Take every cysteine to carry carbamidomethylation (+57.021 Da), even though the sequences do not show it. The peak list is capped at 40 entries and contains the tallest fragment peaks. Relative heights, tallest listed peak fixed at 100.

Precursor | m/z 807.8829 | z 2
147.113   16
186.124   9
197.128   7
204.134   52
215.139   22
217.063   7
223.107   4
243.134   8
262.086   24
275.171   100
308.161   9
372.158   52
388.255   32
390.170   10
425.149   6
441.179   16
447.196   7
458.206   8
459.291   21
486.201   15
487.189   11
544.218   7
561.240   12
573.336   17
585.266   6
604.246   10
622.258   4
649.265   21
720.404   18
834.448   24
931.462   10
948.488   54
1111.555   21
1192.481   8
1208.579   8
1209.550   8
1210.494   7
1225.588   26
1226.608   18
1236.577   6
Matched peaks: 147.113 y1 +K, 204.134 y2 +G, 275.171 y3 +A, 388.255 y4 +I, 459.291 y5 +A, 573.336 y6 +N, 720.404 y7 +F, 834.448 y8 +N, 948.488 y9 +N, 1111.555 y10 +Y, 1225.588 y11 +N, 243.134 b2 +EL, 390.170 b3 +M[Oxidation], 186.124 y2-H2O, 931.462 y9-NH3, 1208.579 y11-NH3, 372.158 b3-H2O, 486.201 b4-H2O, 487.189 b4-NH3, 649.265 b5-H2O, 1210.494 b10-NH3, 215.139 a2, 262.086 internal M[Oxidation]N, 425.149 internal M[Oxidation]NY, 447.196 internal NFNA
Ranked matches: {"ELM[Oxidation]NYNNFNAIAGK": 0.99}
Chemical formula: C70H107N19O23S; Error: +0.3 ppm; Bond coverage: 12 of 13; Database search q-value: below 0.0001; Protein: Uncharacterized protein (B9G79_08850, A0A1Z3NDB6); Species: Bdellovibrio bacteriovorus

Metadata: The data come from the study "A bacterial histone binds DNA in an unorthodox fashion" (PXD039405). Sample conditions: organism: Bdellovibrio bacteriovorus; material: cells; extract: whole cell extract; method: Q Exactive, HCD, 120 min gradient. Enzyme used for proteolysis: trypsin. Fragmentation = HCD.